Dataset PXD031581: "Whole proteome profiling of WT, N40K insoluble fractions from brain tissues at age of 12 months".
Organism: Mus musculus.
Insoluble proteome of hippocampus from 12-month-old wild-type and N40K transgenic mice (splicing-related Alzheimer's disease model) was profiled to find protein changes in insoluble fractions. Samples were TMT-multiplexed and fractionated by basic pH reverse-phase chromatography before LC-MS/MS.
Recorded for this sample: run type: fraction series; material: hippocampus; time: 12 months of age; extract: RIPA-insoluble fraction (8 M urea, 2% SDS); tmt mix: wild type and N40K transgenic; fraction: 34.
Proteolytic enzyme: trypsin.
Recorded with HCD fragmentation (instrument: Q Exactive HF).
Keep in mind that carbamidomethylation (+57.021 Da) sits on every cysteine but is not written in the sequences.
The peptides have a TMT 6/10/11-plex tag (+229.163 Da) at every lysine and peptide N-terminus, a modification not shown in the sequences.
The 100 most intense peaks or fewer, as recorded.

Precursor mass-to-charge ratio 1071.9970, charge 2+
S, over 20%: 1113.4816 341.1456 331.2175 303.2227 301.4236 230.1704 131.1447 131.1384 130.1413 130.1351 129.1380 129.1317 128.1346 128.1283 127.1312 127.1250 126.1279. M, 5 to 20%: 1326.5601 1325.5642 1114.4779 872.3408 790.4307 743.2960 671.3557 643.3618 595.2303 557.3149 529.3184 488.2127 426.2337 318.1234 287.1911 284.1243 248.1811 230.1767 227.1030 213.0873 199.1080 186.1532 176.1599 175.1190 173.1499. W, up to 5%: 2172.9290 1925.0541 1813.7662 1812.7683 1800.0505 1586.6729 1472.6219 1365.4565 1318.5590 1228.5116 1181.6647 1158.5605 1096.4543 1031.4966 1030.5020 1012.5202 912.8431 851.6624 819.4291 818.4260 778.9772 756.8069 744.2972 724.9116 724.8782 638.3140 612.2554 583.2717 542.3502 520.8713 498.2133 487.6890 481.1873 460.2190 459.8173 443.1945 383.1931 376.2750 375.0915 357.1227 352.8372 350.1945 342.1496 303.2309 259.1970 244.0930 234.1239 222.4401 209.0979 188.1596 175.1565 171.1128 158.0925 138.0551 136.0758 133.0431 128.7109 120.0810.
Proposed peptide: TPENFPDAGLEMNYCR 0.99
Chemical formula: C89[13C]4H140N23[15N]O30S2; Calculated mass: 2141.9713 Da; Precursor mass error: +3.8 ppm; Intensity explained: 84%; Cleavages seen: 12 of 15; Source protein: Plasminogen (Plg, P20918); Location: 412-427; Order not shown by the fragments: P2-E3, A8-G9, Y14-C15
Peak identities:
120.0810 immonium F
126.1279 reporter ion
127.1250 reporter ion
127.1312 reporter ion
128.1283 reporter ion
128.1346 reporter ion
129.1317 reporter ion
129.1380 reporter ion
130.1351 reporter ion
130.1413 reporter ion
131.1384 reporter ion
131.1447 reporter ion
133.0431 immonium C(cam)
136.0758 immonium Y
158.0925 y1-NH3
171.1128 GL internal
175.1190 y1
199.1080 PE-CO internal
213.0873 PD internal
227.1030 PE internal
230.1704 intact tag
244.0930 EN internal
284.1243 PDA internal
303.2227 a1
318.1234 y2-NH3
331.2175 b1
341.1456 PEN internal
342.1496 PEN internal isotope
481.1873 y3-NH3
488.2127 PENF internal
498.2133 y3
529.3184 a3
557.3149 b3
583.2717 PDAGLE internal
595.2303 y4-NH3
612.2554 y4
643.3618 a4
671.3557 b4
743.2960 y5
744.2972 y5 isotope
790.4307 a5
818.4260 b5
819.4291 b5 isotope
872.3408 y6
1030.5020 b7
1031.4966 b7 isotope
1096.4543 y9-NH3
1113.4816 y9
1114.4779 y9 isotope
1158.5605 b9
1228.5116 y10
1325.5642 y11
1326.5601 y11 isotope
1472.6219 y12
1586.6729 y13
1812.7683 y15
1813.7662 y15 isotope